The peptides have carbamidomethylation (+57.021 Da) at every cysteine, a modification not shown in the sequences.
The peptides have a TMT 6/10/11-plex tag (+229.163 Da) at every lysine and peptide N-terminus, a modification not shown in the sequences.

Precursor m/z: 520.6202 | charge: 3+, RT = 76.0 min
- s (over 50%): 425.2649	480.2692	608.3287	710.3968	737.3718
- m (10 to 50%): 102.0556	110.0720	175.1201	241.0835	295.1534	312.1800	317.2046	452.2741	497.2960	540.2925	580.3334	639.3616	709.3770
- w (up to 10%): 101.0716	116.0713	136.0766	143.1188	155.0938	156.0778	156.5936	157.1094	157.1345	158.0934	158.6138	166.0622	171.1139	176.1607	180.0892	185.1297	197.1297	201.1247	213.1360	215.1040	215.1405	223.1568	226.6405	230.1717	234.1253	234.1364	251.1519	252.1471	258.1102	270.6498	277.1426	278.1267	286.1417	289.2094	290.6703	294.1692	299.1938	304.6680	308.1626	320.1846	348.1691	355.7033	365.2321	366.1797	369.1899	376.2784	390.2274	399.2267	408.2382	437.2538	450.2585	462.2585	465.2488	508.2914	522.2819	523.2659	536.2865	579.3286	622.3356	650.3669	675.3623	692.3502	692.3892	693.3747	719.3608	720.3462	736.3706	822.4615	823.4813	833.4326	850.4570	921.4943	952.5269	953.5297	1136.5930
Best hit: SYQEIAVDLHR (prob. 99%)
Modifications: only the fixed ones
Formula: C66[13C]4H111N18[15N]O21
Calculated mass: 1558.8306 Da
Bond coverage: 10 of 10
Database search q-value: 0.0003
Protein match: RNA polymerase, sigma-24 subunit, ECF subfamily (Dhaf_0402, B8G1U6)
Measured neutral mass: 1558.839 Da
Order not fixed by the main ion series: none
Matched peaks: y1 = 175.1201; y2 = 312.1800; y2(2+) = 156.5936; y3 = 425.2649; y3(2+) = 213.1360; y4 = 540.2925; y4(2+) = 270.6498; y5 = 639.3616; y5(2+) = 320.1846; y6 = 710.3968; y6(2+) = 355.7033; y7 = 823.4813; y8 = 952.5269; y10(2+) = 622.3356; b1 = 317.2046; b2 = 480.2692; b3 = 608.3287; b4 = 737.3718; b5 = 850.4570; b6 = 921.4943; b10(2+) = 693.3747; y1-18 = 157.1094; y1-17 = 158.0934; y2-18 = 294.1692; y2-17 = 295.1534; y3-17 = 408.2382; y4-18 = 522.2819; y4-17 = 523.2659; y6-18 = 692.3892; b2-18 = 462.2585; b4-18 = 719.3608; b4-17 = 720.3462; b5-17 = 833.4326; a1 = 289.2094; a2 = 452.2741; a3 = 580.3334; a4 = 709.3770; a5 = 822.4615; int. AV-28 = 143.1188; int. IA-28 = 157.1345; int. AV = 171.1139; int. IA = 185.1297; int. VD = 215.1040; int. LH-28 = 223.1568; int. LH = 251.1519; int. QE = 258.1102; int. AVD = 286.1417; int. DLH = 366.1797; int. IAVD = 399.2267; int. VDLH = 465.2488; Q immonium = 101.0716; E immonium = 102.0556; H immonium = 110.0720; Y immonium = 136.0766; tag ion = 230.1717; y8 13C = 953.5297

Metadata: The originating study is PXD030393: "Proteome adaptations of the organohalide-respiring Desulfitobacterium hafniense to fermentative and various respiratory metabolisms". Sample source (organism): Desulfitobacterium hafniense DCB-2. Sample conditions: strain: DCB-2; material: cells; extract: OFF-Gel peptide fraction; fraction: 05. The protein sample was treated with trypsin for digestion. MS/MS on Orbitrap Fusion Lumos, fragmentation by HCD.